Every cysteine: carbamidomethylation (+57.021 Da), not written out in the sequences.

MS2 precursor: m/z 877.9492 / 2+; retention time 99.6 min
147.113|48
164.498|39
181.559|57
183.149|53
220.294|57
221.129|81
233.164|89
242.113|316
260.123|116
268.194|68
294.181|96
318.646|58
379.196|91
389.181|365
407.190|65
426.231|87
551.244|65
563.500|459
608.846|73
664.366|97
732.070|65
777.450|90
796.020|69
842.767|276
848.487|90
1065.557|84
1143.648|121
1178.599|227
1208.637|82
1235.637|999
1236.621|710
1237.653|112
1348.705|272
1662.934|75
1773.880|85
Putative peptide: SATFIGN[+0.9840]NTAIQELFK
Est. probability: 0.55
Other contenders: SATFIGNN[+0.9840]TAIQELFK [0.40]
The fragments leave the site open.
Source protein: Tubulin beta-8 chain (TUBB8, Q3ZCM7); Organism: Homo sapiens
Ions assigned under the best match:
147.113|48 <y1>
164.498|39 <?>
181.559|57 <?>
183.149|53 <?>
220.294|57 <?>
221.129|81 <?>
233.164|89 <?>
242.113|316 <b3-H2O>
260.123|116 <b3>
268.194|68 <?>
294.181|96 <y2>
318.646|58 <?>
379.196|91 <a4>
389.181|365 <b4-H2O>
407.190|65 <b4>
426.231|87 <?>
551.244|65 <?>
563.500|459 <?>
608.846|73 <?>
664.366|97 <y5>
732.070|65 <?>
777.450|90 <y6>
796.020|69 <?>
842.767|276 <?>
848.487|90 <y7>
1065.557|84 <?>
1143.648|121 <?>
1178.599|227 <y10>
1208.637|82 <?>
1235.637|999 <y11>
1236.621|710 <?>
1237.653|112 <?>
1348.705|272 <y12>
1662.934|75 <?>
1773.880|85 <?>

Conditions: Taxon: Homo sapiens. Sample conditions: strain: NB4; material: cells; medium: RPMI-1640; method: label-free nanoLC-MS/MS, Q Exactive, Top10 HCD. Note that fragmentation was by HCD.